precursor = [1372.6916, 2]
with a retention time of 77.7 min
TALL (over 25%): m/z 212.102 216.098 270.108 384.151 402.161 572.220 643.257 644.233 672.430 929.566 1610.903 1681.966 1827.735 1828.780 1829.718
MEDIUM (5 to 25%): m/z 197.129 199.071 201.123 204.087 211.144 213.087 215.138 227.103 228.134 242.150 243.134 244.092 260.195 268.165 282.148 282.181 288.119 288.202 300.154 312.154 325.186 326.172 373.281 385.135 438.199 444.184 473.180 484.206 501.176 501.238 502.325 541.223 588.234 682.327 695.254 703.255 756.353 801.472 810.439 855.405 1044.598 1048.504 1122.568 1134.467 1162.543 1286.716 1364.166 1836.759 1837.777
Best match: DATNVGDEGGFAPNILEN[Deamidated]KEGLELLK - fairly confident
PTMs: deamidation on N18
Elemental formula: C119H190N30O44
Calculated mass: 2743.3552 Da
Error: +4.9 ppm
Species: Homo sapiens
Stretches of unproven order: D1-T3, G6-A12, P13-I15, L16-E17, G21-L22, L25-K26
Peak assignments: 212.102 (internal PN); 215.138 (internal LE-CO); 216.098 (internal TN); 228.134 (internal NI); 243.134 (internal LE); 244.092 (internal EGG); 260.195 (y2+); 270.108 (b3-H2O+); 288.119 (b3+); 300.154 (internal EGL); 325.186 (internal PNI); 373.281 (y3+); 384.151 (b4-H2O+); 385.135 (b4-NH3+); 402.161 (b4+); 484.206 (b5-NH3+); 501.238 (b5+); 502.325 (y4+); 541.223 (b6-NH3+); 672.430 (y6+); 801.472 (y7+); 929.566 (y8+); 1044.598 (y9+); 1122.568 (y21++); 1134.467 (b12+); 1286.716 (y11+); 1364.166 (prec-NH3++); 1610.903 (y14+)

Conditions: The sample originates from Homo sapiens. Conditions of this sample: material: cell lysate; treatment: SPROX oxidation in chemical denaturant. enzyme=trypsin. For these spectra the fragmentation method was HCD.